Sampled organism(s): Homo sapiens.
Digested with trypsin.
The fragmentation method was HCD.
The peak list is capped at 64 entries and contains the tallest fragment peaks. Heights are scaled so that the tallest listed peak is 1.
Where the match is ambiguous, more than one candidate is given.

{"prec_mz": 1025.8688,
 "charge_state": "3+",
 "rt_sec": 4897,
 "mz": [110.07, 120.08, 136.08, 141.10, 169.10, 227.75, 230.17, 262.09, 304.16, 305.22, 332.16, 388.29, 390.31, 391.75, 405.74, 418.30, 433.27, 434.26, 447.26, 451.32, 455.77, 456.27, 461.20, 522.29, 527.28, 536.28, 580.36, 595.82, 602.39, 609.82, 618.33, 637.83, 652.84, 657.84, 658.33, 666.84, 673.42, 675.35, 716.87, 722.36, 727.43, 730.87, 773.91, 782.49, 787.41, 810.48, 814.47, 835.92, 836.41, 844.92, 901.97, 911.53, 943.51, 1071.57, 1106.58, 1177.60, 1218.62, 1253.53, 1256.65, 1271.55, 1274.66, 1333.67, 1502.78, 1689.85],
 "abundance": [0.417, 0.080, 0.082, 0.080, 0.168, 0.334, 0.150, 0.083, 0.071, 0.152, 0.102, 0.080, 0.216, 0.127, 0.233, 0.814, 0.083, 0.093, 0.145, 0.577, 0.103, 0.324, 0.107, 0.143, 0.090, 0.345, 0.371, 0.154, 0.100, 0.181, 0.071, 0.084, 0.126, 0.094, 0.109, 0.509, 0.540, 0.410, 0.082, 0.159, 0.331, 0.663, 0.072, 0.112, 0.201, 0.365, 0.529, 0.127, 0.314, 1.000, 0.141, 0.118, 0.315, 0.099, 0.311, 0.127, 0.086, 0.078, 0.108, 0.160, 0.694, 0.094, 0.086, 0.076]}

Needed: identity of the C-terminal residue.
It is lysine (K).

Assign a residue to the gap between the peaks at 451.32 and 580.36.
Between the peaks lies a gap of 129.04, matching glutamate (E), for which the residue mass is 129.04.

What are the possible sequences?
{"[+304.2071]-LPSAHTC[+57.0215]FNQLDLPAYESFEK[+304.2071]": "99%"}

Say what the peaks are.
451.32: y1, 580.36: y2, 727.43: y3, 814.47: y4, 943.51: y5, 1106.58: y6, 1177.60: y7, 1274.66: y8, 637.83: y8(2+), 1502.78: y10, 418.30: b1, 602.39: b3, 673.42: b4, 810.48: b5, 405.74: b5(2+), 911.53: b6, 456.27: b6(2+), 1071.57: b7, 536.28: b7(2+), 1218.62: b8, 609.82: b8(2+), 666.84: b9(2+), 730.87: b10(2+), 787.41: b11(2+), 844.92: b12(2+), 1256.65: y8-18, 447.26: b6-18(2+), 527.28: b7-18(2+), 657.84: b9-18(2+), 658.33: b9-17(2+), 722.36: b10-17(2+), 835.92: b12-18(2+), 836.41: b12-17(2+), 390.31: a1, 782.49: a5, 141.10: internal-PA-28, 169.10: internal-PA, 262.09: internal-TC[+57.0215], 332.16: internal-PAY, 461.20: internal-PAYE, 110.07: imm H, 120.08: imm F, 136.08: imm Y, 305.22: cleaved tag

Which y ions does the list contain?
y1, y2, y3, y4, y5, y6, y7, y8 and y10.